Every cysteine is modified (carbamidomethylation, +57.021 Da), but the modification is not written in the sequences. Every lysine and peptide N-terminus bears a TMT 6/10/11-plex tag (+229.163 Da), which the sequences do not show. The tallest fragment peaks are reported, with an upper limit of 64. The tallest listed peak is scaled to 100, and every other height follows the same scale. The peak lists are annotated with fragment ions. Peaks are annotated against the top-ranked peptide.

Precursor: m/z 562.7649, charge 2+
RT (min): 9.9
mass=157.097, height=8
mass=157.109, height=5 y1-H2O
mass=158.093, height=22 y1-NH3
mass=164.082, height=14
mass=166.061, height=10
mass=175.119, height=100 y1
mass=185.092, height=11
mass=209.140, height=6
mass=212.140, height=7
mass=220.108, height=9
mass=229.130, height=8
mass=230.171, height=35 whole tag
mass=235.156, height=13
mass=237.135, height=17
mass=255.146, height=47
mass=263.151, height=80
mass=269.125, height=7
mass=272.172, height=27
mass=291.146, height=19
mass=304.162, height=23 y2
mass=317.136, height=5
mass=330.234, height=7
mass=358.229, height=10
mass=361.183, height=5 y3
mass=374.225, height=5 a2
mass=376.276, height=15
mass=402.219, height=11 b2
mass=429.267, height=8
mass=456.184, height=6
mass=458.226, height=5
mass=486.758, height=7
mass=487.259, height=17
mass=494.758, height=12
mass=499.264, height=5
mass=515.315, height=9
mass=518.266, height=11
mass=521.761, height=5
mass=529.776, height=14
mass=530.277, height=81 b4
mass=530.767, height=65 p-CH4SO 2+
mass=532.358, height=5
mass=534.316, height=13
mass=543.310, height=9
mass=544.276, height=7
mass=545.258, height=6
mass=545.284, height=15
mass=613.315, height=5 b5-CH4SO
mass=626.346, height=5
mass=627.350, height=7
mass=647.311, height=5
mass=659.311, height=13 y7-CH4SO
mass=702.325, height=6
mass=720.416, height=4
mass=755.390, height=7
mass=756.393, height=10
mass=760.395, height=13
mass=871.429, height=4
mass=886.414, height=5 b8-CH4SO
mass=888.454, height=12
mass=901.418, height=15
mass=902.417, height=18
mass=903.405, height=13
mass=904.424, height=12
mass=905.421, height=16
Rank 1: GDAGM[+15.9949]SGER - 99%
Elemental formula: C40[13C]4H74N13[15N]O18S
Theoretical neutral mass: 1123.5131 Da
Mass error: +1.9 ppm
Matched intensity: 38%
Bonds covered: 5 of 8
Protein match: Collagen alpha-2(IV) chain (Col4a2, P08122)
Protein's organism: Mus musculus

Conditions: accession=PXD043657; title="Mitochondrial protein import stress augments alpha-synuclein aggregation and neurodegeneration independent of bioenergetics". The material is from Mus musculus. Sample conditions: material: spinal cord, Triton X-100 insoluble fraction; extract: 0.5% Triton X-100 insoluble fraction. Protease used: trypsin. The measurements were made on Orbitrap Fusion Lumos.